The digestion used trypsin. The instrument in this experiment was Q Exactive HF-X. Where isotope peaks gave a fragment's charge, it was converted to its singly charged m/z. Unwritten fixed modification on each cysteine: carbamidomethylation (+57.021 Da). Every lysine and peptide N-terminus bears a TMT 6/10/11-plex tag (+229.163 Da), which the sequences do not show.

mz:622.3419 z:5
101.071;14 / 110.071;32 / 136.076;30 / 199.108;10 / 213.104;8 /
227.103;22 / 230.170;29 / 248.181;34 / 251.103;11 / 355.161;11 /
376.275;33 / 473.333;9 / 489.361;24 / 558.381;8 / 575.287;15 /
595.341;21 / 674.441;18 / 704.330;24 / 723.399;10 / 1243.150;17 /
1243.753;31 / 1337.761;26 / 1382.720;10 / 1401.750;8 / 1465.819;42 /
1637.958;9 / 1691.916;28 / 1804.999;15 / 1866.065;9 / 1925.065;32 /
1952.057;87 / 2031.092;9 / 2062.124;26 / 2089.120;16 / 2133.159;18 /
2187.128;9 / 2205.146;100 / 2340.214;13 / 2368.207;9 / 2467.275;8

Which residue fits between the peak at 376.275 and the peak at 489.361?
Peak-to-peak difference 113.086; matches leucine or isoleucine (L/I), residue mass 113.084.

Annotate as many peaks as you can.
376.275 [y_1 +K]; 489.361 [y_2 +L]; 674.441 [y_4 +GQ]; 595.341 [b_3 +HLD]; 723.399 [b_4 +Q]; 1337.761 [b_7 +QEK]; 1465.819 [b_8 +Q]; 1691.916 [b_10 +PE]; 1804.999 [b_11 +L]; 2031.092 [b_13 +PE]; 355.161 [internal QPE]; 101.071 [imm Q]; 110.071 [imm H]; 230.170 [cleaved tag]

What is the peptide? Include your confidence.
{"HLDQQEKQPELPEQQM(ox)GQLK": 0.99}